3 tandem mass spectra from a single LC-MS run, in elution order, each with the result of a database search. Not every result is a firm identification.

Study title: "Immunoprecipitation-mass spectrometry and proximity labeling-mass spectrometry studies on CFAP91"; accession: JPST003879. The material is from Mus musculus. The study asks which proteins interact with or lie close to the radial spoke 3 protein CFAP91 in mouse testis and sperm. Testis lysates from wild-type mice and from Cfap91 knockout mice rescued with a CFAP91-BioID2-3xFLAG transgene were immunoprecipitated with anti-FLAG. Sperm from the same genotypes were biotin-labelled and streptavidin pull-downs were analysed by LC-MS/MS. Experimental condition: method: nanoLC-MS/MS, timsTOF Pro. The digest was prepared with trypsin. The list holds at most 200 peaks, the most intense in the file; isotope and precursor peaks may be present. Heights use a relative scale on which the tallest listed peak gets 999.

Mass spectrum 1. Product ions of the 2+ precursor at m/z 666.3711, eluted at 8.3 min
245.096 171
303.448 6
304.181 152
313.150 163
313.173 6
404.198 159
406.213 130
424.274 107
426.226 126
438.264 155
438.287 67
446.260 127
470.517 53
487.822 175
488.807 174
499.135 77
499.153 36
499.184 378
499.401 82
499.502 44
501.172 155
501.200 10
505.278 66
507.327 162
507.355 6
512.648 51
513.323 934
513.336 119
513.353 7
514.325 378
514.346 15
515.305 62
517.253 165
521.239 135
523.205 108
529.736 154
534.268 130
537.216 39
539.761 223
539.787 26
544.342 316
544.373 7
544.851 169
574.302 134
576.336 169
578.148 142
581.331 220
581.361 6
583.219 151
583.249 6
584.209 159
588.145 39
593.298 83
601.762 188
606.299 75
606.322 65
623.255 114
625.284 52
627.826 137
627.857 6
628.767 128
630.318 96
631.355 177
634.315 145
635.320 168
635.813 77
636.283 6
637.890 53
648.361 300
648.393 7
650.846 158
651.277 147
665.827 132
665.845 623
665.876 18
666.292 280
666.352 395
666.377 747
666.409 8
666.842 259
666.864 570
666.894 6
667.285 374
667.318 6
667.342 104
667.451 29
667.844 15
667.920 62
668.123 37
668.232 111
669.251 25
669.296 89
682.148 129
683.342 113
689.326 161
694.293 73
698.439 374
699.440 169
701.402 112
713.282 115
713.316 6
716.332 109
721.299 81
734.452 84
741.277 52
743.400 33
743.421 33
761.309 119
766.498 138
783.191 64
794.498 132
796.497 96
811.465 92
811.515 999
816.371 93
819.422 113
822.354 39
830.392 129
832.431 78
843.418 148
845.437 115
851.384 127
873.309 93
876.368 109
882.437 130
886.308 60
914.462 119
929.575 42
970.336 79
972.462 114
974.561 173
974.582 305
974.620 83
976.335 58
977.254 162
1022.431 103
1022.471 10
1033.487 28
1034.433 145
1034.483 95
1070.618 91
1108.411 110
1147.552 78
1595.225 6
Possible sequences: {"EDLYLK[Carbamidomethyl]PIQR": "90%"}
Formula: C60H98N16O18
Mass error: +2.4 ppm
Order not fixed by the main ion series: E1-D2, P7-R10
Assignments:
513.323  y4
698.439  y5
811.515  y6
974.582  y7
544.342  y8(2+)
521.239  b4
634.315  b5
819.422  b6
794.498  y6-NH3
1070.618  y8-NH3
606.322  a5
666.377  precursor(2+)
514.325  y4 isotope
699.440  y5 isotope

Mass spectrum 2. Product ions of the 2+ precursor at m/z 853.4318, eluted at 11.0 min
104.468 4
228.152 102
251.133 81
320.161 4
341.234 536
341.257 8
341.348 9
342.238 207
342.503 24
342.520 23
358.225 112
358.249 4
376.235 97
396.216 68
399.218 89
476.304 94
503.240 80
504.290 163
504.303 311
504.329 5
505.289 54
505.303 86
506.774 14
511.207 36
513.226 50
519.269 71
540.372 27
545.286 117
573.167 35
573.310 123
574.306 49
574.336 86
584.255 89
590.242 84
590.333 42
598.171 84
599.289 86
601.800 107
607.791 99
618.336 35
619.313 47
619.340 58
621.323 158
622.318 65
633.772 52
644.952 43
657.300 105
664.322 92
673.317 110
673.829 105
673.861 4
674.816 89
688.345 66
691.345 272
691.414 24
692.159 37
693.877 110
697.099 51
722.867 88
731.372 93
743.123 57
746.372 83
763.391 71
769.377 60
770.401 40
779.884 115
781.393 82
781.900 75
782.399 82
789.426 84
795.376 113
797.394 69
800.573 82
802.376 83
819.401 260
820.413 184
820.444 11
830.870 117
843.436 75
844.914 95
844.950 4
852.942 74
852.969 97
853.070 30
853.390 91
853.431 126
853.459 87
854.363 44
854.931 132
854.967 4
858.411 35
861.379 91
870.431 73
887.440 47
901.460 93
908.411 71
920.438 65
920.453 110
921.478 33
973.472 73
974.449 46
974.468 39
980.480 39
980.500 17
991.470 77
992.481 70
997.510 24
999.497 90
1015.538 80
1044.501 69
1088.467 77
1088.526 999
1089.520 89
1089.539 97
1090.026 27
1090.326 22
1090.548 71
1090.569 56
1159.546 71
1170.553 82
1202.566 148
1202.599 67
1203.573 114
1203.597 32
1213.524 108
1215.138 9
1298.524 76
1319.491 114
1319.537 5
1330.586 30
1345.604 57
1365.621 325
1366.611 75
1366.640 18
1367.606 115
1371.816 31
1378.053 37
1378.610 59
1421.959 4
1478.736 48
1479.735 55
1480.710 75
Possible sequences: {"[Carbamidomethyl]-AVIYNPATQADWTAK": "75%"}
Assignments:
691.345  y6
819.401  y7
920.453  y8
991.470  y9
1088.526  y10
1202.566  y11
601.800  y11(2+)
1365.621  y12
1478.736  y13
504.290  b4
618.336  b5
1015.538  b9
673.317  y6-H2O
802.376  y7-NH3
973.472  y9-H2O
974.449  y9-NH3
674.816  y12-NH3(2+)
731.372  y13-NH3(2+)
769.377  b7-NH3
870.431  b8-NH3
997.510  b9-H2O
590.333  a5
844.914  precursor-NH3(2+)
853.431  precursor(2+)
505.289  b4 isotope
974.468  y9-H2O isotope
992.481  y9 isotope
1089.520  y10 isotope
1089.539  y10 isotope
1090.548  y10 2nd isotope
1203.573  y11 isotope
1479.735  y13 isotope

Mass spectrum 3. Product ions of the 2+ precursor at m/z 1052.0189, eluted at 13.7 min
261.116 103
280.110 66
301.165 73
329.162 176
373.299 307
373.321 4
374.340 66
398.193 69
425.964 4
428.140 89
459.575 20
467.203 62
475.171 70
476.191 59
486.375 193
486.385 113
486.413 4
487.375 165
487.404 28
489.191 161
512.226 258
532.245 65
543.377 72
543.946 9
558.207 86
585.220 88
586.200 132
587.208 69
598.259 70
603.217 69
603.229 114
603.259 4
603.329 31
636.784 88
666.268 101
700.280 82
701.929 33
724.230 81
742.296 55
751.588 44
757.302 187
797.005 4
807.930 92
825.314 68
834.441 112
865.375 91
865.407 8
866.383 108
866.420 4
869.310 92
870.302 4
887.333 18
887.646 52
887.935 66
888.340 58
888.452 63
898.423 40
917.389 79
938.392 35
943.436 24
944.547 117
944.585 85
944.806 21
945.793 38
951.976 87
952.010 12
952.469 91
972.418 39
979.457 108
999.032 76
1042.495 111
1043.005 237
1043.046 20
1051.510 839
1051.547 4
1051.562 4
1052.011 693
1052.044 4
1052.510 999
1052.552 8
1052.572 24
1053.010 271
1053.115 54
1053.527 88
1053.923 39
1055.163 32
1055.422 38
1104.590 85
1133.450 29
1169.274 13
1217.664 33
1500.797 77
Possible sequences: none found